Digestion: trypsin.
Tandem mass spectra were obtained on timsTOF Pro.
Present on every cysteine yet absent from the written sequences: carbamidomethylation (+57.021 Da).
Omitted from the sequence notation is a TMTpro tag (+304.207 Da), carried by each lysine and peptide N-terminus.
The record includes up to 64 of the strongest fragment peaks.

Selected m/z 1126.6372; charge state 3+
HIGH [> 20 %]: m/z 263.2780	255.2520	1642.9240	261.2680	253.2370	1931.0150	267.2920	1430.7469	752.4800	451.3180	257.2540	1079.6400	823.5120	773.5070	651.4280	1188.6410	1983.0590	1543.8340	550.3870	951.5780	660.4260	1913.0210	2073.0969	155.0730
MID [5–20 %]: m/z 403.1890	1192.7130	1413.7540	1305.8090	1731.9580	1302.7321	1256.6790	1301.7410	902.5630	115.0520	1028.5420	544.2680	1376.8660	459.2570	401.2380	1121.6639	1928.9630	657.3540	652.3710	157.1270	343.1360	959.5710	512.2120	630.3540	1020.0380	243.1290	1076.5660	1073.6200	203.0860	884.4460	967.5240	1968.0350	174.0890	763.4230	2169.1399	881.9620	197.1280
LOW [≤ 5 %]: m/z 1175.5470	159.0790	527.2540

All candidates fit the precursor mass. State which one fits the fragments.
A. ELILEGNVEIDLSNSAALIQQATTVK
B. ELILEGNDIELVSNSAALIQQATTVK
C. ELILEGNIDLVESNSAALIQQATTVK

Choose B, ELILEGNDIELVSNSAALIQQATTVK.

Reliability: firm
Annotation:
y1 451.32
y2 550.39
y3 651.43
b3 660.43
y4 752.48
b4 773.51
y5 823.51
b5 902.56
y6 951.58
b6 959.57
b7 1073.62
y7 1079.64
b8 1188.64
y8 1192.71
b9 1301.74
y9 1305.81
y10 1376.87
b10-NH3 1413.75
b10 1430.75
b11 1543.83
b12 1642.92
b15-H2O 1913.02
b15 1931.02
b17 2073.10
b18-NH3 2169.14